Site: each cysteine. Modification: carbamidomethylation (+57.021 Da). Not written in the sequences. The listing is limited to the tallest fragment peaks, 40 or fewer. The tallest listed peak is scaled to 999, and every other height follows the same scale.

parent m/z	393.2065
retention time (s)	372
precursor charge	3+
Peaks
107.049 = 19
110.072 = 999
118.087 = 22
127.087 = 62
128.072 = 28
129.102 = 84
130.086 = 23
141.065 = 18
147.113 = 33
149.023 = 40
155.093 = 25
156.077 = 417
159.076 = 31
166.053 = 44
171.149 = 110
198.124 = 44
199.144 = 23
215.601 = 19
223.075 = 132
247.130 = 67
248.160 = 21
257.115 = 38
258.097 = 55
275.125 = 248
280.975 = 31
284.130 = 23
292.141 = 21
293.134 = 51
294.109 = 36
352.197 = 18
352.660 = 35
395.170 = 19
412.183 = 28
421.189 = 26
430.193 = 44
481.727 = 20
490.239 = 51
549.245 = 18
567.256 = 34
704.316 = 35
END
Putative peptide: VVGGANHSHATK (0.90)
Calculated monoisotopic mass: 1176.6000 Da; Bond coverage: 3 of 11; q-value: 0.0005; Precursor neutral mass: 1176.598 Da
Annotation: {"110.072": "Imm-H", "171.149": "a2", "129.102": "y1-18", "490.239": "y10^2", "147.113": "y1", "199.144": "b2", "130.086": "y1-17", "248.160": "y2", "481.727": "y10-17^2"}

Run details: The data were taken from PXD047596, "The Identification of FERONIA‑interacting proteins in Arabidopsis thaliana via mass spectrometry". organism=Arabidopsis thaliana. For digestion, trypsin was used. The peptide ions were fragmented by HCD; the mass spectrometer was Q Exactive HF-X.